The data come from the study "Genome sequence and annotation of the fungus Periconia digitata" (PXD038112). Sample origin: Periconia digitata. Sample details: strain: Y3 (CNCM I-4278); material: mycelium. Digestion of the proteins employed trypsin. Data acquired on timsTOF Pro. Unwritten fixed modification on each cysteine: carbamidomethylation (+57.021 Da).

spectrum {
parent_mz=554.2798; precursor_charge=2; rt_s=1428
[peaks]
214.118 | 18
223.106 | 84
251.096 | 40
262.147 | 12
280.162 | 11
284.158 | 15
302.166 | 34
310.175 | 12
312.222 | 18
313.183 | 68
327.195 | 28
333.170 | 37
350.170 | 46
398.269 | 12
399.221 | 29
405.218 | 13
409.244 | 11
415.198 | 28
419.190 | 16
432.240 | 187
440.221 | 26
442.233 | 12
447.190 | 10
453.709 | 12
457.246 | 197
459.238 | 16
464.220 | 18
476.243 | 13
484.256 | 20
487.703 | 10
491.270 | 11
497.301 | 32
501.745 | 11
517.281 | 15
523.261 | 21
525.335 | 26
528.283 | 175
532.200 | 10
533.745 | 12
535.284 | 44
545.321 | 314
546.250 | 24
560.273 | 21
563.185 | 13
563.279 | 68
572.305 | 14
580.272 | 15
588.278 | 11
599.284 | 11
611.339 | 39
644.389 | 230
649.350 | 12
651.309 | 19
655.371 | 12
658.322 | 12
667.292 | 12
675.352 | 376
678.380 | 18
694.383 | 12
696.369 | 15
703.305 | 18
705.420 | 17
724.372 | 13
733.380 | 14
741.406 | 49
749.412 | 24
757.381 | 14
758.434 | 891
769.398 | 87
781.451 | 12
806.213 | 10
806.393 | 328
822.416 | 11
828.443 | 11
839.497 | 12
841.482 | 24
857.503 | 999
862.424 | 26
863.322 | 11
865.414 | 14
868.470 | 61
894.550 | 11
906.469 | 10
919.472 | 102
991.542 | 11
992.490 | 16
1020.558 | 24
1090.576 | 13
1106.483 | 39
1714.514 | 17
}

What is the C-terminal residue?
R, arginine.

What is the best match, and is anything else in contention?
TSLMFAPGQR
Assignment confidence: 0.99

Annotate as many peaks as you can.
y6 at 675.352 | y7 at 806.393 | y4 at 457.246 | y5 at 528.283 | y8 at 919.472 | b3 at 302.166 | b4-H2O at 415.198 | y4-NH3 at 440.221 | b6 at 651.309 | b3-H2O at 284.158 | b5 at 580.272 | y6-NH3 at 658.322

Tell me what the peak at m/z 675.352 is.
m/z 675.352 is assigned as y6, that is, the last 6 residues (FAPGQR), charge 1+.

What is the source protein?
Beta-lactamase-related domain-containing protein (PDIGIT_LOCUS13960, A0A9W4XU56), residues 255 to 264.

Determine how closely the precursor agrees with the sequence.
The error is -8.3 ppm relative to the theoretical m/z of 554.2844.